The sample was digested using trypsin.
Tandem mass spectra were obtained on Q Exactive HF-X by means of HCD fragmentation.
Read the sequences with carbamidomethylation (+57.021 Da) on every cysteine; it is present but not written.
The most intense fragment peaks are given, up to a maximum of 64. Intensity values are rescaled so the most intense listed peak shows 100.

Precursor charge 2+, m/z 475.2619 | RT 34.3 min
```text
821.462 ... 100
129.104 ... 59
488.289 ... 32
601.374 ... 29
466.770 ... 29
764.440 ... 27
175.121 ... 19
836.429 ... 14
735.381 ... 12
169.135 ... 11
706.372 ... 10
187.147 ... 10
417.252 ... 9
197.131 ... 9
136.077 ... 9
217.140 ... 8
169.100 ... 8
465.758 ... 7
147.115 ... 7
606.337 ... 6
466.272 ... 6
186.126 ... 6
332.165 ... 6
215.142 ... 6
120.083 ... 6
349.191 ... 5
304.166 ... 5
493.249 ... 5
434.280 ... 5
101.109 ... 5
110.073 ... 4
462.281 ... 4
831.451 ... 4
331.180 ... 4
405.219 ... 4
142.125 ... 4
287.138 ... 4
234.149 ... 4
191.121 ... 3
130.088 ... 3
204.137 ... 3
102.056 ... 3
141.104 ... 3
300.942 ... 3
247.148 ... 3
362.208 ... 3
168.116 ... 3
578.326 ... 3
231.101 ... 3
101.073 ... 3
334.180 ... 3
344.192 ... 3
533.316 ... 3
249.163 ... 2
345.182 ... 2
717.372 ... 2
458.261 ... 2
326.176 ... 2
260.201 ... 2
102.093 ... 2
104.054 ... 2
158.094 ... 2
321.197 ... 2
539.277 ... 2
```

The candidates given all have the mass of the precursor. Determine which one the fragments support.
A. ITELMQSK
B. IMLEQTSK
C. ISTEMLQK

A. b and y ions matched in the spectrum: 8 for A, 3 for B and 2 for C.

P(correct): 99%
Explained peaks: imm Q (101.073), imm K (101.109), imm E (102.056), imm M (104.054), y1-H2O (129.104), y1-NH3 (130.088), y1 (147.115), a2 (187.147), b2-H2O (197.131), b2 (215.142), y2 (234.149), b3-H2O (326.176), y3-NH3 (345.182), y3 (362.208), y4 (493.249), y5 (606.337), y6-H2O (717.372), y6 (735.381), y7 (836.429)
Probably mixed in: KGYLAIER, 2+, precursor 475.28. Ions: y1 (175.121), b2 (186.126), y2 (304.166), b3 (349.191), y3 (417.252), y4 (488.289), b5 (533.316), y5 (601.374), y6 (764.440), y7 (821.462)